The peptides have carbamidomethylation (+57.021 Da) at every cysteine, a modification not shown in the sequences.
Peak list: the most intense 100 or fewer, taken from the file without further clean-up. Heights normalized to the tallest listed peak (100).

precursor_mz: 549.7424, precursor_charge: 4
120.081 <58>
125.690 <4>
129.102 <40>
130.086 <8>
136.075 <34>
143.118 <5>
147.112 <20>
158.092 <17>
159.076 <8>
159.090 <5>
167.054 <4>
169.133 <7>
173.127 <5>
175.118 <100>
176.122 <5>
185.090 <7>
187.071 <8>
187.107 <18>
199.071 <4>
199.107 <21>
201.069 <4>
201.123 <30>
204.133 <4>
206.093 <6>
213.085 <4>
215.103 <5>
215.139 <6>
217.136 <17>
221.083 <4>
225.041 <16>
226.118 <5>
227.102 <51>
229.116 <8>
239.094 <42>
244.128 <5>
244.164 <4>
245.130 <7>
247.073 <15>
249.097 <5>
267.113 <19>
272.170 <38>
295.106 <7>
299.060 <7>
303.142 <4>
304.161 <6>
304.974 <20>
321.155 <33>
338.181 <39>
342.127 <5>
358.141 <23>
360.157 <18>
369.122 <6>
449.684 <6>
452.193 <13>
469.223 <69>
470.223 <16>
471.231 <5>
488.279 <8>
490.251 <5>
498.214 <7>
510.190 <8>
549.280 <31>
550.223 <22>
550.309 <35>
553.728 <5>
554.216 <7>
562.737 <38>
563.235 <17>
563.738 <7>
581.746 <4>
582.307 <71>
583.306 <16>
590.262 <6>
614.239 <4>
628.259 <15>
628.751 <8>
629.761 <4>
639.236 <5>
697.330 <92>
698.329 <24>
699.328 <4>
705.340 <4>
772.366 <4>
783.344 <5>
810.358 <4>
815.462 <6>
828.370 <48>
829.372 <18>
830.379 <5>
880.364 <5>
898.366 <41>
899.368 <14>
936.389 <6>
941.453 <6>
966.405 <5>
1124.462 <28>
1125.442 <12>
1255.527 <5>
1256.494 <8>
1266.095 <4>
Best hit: MKEHQEDPEMLMDLMYR (98%)
Mods: none | Molecular formula: C92H146N24O30S4 | Intensity explained: 63% | Backbone bonds with an ion: 11 of 16 | Precursor neutral mass: 2194.940 Da | Stretches of unproven order: M1-E6
Fragment matches:
mz,ion
175.118,y1+
338.181,y2+
469.223,y3+
582.307,y4+
697.330,y5+
828.370,y6+
941.453,y7+
783.344,b6+
898.366,b7+
449.684,b7++
498.214,b8++
1124.462,b9+
562.737,b9++
628.259,b10++
158.092,y1-NH3+
321.155,y2-NH3+
452.193,y3-NH3+
810.358,y6-H2O+
880.364,b7-H2O+
553.728,b9-H2O++
554.216,b9-NH3++
185.090,internal-DP-CO
199.107,internal-PE-CO
201.123,internal-DL-CO
213.085,internal-DP
217.136,internal-ML-CO
227.102,internal-PE
229.116,internal-DL
245.130,internal-ML
247.073,internal-MD
342.127,internal-EDP
358.141,internal-PEM
360.157,internal-LMD
510.190,internal-HQED
136.075,Imm-Y
176.122,y1+ isotope
470.223,y3+ isotope
563.235,b9++ isotope
563.738,b9++ 2nd isotope
583.306,y4+ isotope
698.329,y5+ isotope
699.328,y5+ 2nd isotope
829.372,y6+ isotope
830.379,y6+ 2nd isotope
899.368,b7+ isotope

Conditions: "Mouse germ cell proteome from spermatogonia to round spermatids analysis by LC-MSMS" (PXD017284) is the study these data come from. The sample was sourced from Mus musculus. The sample: material: male germ cells; fraction: fraction 1. Cleavage enzyme: trypsin. Instrument = Q Exactive HF; fragmentation = HCD.